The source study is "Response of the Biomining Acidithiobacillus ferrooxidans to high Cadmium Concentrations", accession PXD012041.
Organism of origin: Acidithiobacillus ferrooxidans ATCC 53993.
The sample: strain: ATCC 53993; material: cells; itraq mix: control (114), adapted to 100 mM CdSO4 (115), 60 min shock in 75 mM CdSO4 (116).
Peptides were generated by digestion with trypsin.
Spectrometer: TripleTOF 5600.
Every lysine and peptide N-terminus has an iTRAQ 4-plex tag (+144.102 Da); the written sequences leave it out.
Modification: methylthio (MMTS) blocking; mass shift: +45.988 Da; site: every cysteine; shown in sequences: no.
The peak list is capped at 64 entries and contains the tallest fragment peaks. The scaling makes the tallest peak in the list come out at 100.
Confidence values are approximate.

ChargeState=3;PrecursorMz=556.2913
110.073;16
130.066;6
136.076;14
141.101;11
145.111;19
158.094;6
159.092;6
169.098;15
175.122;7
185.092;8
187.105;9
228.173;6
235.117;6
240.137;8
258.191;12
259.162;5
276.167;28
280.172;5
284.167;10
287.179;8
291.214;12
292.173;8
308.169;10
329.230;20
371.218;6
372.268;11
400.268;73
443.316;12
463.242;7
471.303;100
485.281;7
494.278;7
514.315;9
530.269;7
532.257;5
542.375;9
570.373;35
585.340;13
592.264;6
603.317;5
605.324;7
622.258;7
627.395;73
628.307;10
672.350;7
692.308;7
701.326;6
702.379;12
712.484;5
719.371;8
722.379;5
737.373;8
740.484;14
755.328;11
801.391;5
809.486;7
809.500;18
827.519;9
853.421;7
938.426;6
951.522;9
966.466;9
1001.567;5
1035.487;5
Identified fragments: y1 = 175.12; y6 = 592.26; y7 = 755.33; b2 = 287.18; b3 = 400.27; b4 = 514.32; b5 = 585.34; y1-NH3 = 158.09; a3 = 372.27; imm(Y) = 136.08
Putative peptide: AAINALTIYEGGSSR
Assignment confidence: 98%
Modifications: only the fixed ones
Formula: C69[13C]3H119N20[15N]O24
Precursor error: -17.2 ppm
Intensity explained: 19%
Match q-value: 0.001
Source protein: Type III restriction endonuclease subunit R (DN052_12170, A0A2W1K1E4)
Species: Acidithiobacillus ferrooxidans
Neutral mass: 1665.852 Da